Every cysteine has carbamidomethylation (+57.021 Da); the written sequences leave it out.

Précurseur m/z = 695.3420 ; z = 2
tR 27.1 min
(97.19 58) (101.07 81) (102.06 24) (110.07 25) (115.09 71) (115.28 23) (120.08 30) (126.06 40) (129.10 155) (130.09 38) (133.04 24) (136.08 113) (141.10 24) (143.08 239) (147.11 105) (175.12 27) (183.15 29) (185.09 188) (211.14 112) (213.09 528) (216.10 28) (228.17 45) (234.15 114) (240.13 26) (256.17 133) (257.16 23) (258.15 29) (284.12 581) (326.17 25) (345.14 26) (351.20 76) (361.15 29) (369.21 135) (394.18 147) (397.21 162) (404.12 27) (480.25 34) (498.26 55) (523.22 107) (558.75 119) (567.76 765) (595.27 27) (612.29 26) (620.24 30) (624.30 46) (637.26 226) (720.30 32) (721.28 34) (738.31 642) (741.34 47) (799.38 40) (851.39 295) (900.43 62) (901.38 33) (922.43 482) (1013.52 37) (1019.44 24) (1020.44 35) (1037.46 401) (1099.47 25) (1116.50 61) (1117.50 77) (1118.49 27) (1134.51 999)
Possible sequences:
1) AAIPDALTNECSK [high, 99%]
Modifications: only the fixed ones
Molecular formula: C57H96N16O22S
Theoretical neutral mass: 1388.6606 Da
Explained intensity: 87%
Bond coverage: 11 of 12
Neutral mass: 1388.669 Da
Assignments:
(97.19 58)[?] (101.07 81)[?] (102.06 24)[E immonium] (110.07 25)[?] (115.09 71)[a2] (115.28 23)[?] (120.08 30)[?] (126.06 40)[?] (129.10 155)[y1-H2O] (130.09 38)[y1-NH3] (133.04 24)[C(cam) immonium] (136.08 113)[?] (141.10 24)[?] (143.08 239)[b2] (147.11 105)[y1] (175.12 27)[?] (183.15 29)[IP-CO internal] (185.09 188)[PD-CO internal] (211.14 112)[IP internal] (213.09 528)[PD internal] (216.10 28)[TN internal] (228.17 45)[a3] (234.15 114)[y2] (240.13 26)[?] (256.17 133)[b3] (257.16 23)[?] (258.15 29)[?] (284.12 581)[PDA internal] (326.17 25)[IPD internal] (345.14 26)[TNE internal] (351.20 76)[?] (361.15 29)[?] (369.21 135)[?] (394.18 147)[y3] (397.21 162)[AIPD internal] (404.12 27)[NEC internal] (480.25 34)[?] (498.26 55)[PDALT internal] (523.22 107)[y4] (558.75 119)[y10-H2O 2+] (567.76 765)[y10 2+] (595.27 27)[?] (612.29 26)[?] (620.24 30)[y5-NH3] (624.30 46)[y11 2+] (637.26 226)[y5] (720.30 32)[y6-H2O] (721.28 34)[y6-NH3] (738.31 642)[y6] (741.34 47)[?] (799.38 40)[?] (851.39 295)[y7] (900.43 62)[?] (901.38 33)[?] (922.43 482)[y8] (1013.52 37)[?] (1019.44 24)[?] (1020.44 35)[y9-NH3] (1037.46 401)[y9] (1099.47 25)[?] (1116.50 61)[y10-H2O] (1117.50 77)[y10-H2O iso1] (1118.49 27)[?] (1134.51 999)[y10]

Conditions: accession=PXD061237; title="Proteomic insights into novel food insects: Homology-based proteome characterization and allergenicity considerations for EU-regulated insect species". Recorded for this sample: material: dried whole insect powder. Digestion of the proteins employed trypsin. Tandem mass spectra were obtained on Q Exactive HF.